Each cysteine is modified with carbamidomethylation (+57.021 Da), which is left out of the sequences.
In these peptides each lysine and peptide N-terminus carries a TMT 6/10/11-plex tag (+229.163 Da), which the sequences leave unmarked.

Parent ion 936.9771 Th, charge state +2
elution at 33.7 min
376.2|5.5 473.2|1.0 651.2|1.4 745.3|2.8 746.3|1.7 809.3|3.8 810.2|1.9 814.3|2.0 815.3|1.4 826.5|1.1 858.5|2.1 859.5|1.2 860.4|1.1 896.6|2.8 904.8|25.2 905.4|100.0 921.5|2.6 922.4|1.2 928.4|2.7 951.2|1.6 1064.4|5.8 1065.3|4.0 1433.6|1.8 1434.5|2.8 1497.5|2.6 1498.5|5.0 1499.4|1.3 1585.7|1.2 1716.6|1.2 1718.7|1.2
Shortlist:
1. LGM[Oxidation]FDLHYCDK (confidence 99%)
Mods: oxidation on M3; Error: +4.3 ppm; Share of listed intensity explained: 68%; Backbone bonds with an ion: 5 of 10; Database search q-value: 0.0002; Protein match: Alpha-1-antiproteinase (SERPINA1, P34955); Taxon: Bos taurus; Observed mass: 1871.940 Da
Annotation: y1 376.2; y3 651.2; y4 814.3; y6 1064.4; b5 809.3; b6 922.4; b10 1497.5; y2-18 473.2; b6-17 905.4; b5 iso1 810.2; y6 iso1 1065.3

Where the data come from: The origin of the sample is Homo sapiens. Recorded for this sample: material: cultured cells (cell lysate); medium: RPMI with 10% FBS. Enzymatic digestion was performed using trypsin. How were the spectra acquired? On Orbitrap Fusion Lumos, using CID. Fragment tolerance: 0.5 m/z.